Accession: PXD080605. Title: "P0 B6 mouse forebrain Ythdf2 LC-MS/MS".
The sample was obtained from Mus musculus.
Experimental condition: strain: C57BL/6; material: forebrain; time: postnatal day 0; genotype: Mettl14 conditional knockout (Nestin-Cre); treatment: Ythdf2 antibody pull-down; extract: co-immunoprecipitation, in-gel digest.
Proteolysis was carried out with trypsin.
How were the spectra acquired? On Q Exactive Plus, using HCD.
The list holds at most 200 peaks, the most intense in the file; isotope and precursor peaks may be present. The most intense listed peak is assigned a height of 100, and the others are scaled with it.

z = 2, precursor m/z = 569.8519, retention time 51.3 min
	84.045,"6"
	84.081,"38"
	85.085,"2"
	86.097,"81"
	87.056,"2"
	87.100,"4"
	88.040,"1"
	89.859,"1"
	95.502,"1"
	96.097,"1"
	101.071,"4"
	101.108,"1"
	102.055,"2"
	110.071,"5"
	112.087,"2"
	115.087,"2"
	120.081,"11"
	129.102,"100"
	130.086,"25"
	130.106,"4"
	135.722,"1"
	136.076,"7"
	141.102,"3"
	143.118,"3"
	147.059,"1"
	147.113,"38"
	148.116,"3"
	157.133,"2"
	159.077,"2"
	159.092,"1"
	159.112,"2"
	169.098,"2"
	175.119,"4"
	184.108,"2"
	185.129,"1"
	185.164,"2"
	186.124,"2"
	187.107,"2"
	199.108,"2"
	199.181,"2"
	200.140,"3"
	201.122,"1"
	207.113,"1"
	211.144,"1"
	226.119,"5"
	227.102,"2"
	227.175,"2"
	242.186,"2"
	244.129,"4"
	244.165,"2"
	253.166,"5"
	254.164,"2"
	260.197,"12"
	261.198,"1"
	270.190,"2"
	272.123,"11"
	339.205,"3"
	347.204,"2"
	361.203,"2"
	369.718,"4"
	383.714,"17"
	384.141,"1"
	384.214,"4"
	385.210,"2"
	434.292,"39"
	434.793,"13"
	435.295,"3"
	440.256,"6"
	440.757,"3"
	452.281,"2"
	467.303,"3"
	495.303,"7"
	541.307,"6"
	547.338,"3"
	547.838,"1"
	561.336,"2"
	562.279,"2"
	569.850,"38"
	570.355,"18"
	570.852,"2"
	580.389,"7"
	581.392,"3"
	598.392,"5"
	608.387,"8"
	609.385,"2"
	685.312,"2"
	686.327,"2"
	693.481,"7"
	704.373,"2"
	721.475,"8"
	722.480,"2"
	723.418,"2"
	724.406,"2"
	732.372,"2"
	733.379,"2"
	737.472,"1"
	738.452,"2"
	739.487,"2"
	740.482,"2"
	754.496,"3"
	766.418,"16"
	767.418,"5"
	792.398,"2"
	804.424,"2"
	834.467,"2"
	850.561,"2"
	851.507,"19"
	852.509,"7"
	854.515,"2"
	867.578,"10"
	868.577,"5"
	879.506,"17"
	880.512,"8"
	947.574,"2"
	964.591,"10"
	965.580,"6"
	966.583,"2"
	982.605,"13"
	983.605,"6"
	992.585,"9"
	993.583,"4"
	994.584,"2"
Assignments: 147.113: y_1; 260.197: y_2; 598.392: y_5; 754.496: y_6; 867.578: y_7; 434.292: y_7^2; 982.605: y_8; 272.123: b_2; 385.210: b_3; 541.307: b_4; 766.418: b_6; 383.714: b_6^2; 879.506: b_7; 440.256: b_7^2; 992.585: b_8; 130.086: y_1-NH3; 242.186: y_2-H2O; 737.472: y_6-NH3; 964.591: y_8-H2O; 965.580: y_8-NH3; 129.102: a_1; 244.129: a_2; 851.507: a_7; 561.336: p-NH3^2; 569.850: p^2; 199.181: int LL-CO; 226.119: int PQ; 227.175: int LL; 270.190: int IR; 339.205: int PQL; 495.303: int IRPQ; 84.045: immonium Q-NH3; 84.081: immonium K-NH3; 86.097: immonium L/I; 88.040: immonium D; 101.071: immonium Q; 101.108: immonium K; 112.087: immonium R-NH3; 85.085: immonium K-NH3+i; 87.100: immonium L/I+i; 130.106: a_1+i; 148.116: y_1+i; 261.198: y_2+i; 384.214: b_6^2+i; 434.793: y_7^2+i; 435.295: y_7^2+2i; 440.757: b_7^2+i; 570.355: p^2+i; 570.852: p^2+2i; 767.418: b_6+i; 852.509: a_7+i; 868.577: y_7+i; 880.512: b_7+i; 966.583: y_8-NH3+i; 983.605: y_8+i; 993.583: b_8+i; 994.584: b_8+2i
Candidates:
#1 (cam)-VDIRPQLLK (0.85)
Modifications: carbamidomethylation on the N-terminus
Precursor mass error: +2.0 ppm
Share of listed intensity explained: 80%
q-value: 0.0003
Organism: Mus musculus